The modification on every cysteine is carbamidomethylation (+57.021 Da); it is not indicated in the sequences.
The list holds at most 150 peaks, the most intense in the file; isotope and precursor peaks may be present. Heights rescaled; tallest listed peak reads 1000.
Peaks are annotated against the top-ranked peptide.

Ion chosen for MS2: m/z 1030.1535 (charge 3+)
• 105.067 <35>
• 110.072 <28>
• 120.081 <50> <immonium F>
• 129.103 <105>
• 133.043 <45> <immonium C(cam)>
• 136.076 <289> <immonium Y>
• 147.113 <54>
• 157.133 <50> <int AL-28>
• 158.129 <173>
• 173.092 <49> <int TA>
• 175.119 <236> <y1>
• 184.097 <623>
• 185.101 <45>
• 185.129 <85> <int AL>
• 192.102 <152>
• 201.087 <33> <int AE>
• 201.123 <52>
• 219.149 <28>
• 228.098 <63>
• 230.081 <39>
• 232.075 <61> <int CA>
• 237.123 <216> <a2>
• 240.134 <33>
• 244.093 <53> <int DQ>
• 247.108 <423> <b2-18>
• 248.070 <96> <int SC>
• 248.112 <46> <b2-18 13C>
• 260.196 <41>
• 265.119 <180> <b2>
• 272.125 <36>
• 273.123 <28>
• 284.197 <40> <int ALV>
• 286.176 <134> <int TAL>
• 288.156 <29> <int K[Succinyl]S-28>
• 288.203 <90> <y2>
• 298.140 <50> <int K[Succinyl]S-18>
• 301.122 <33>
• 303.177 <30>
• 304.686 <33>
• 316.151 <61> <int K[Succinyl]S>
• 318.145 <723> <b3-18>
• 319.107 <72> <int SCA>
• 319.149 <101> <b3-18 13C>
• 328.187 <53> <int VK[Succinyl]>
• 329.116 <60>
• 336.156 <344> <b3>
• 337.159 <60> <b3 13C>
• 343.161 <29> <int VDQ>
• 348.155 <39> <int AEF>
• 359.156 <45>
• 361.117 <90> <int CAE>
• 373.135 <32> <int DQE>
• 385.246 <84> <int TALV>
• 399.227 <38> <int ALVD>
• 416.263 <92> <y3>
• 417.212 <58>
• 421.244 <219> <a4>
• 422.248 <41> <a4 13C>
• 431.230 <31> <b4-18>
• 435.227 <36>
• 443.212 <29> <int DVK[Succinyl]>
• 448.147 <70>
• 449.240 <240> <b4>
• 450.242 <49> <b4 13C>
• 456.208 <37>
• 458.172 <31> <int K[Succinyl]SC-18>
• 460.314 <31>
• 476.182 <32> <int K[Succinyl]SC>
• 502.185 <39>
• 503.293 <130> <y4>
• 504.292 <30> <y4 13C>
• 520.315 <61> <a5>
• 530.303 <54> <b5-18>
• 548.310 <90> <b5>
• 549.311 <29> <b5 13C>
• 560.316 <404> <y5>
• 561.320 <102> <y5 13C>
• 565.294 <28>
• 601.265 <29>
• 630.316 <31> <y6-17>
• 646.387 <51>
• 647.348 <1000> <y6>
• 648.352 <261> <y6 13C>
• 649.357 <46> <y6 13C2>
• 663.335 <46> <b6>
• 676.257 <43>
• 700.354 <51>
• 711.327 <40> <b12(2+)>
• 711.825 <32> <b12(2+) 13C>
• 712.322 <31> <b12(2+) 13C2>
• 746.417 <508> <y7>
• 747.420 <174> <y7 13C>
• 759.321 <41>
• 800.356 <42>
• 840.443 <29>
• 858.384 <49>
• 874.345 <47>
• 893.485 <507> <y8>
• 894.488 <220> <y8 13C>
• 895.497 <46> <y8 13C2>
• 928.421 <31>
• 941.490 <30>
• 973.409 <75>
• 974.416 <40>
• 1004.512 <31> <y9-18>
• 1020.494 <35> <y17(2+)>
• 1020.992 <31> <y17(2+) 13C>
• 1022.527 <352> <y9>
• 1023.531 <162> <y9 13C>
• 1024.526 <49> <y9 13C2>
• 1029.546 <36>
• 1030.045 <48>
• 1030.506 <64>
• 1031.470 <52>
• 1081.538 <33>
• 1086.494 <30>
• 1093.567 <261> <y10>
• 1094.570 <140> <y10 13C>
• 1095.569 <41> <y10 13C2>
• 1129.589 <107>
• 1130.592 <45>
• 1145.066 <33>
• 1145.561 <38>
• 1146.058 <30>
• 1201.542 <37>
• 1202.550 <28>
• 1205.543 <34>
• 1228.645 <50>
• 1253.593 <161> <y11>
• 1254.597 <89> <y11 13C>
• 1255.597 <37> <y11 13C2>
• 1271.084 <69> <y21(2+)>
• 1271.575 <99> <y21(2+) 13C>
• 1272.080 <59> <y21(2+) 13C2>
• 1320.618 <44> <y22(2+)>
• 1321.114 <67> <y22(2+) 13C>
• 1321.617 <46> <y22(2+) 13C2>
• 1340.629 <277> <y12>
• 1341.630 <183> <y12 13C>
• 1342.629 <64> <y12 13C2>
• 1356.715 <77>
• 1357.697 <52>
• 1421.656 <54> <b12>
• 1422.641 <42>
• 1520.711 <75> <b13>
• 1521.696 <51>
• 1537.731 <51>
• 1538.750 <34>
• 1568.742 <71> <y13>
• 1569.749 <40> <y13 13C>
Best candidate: YTALVDQEEKEDVK[Succinyl]SCAEFVSGSQLR
Confidence: confident, 99%
Lower-ranked matches: none
Modifications: succinylation on K14; Calculated mass: 3087.4343 Da; Share of listed intensity explained: 76%; Bonds covered: 20 of 25; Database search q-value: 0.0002; Organism: Mus musculus

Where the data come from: This one is from Mus musculus. Sample conditions: strain: C57BL/6; material: brain tissue; treatment: sham (saline injection); time: 3 days after surgery; extract: succinyllysine-enriched peptides. Protein digestion was performed with trypsin. Acquired on Q Exactive HF with HCD.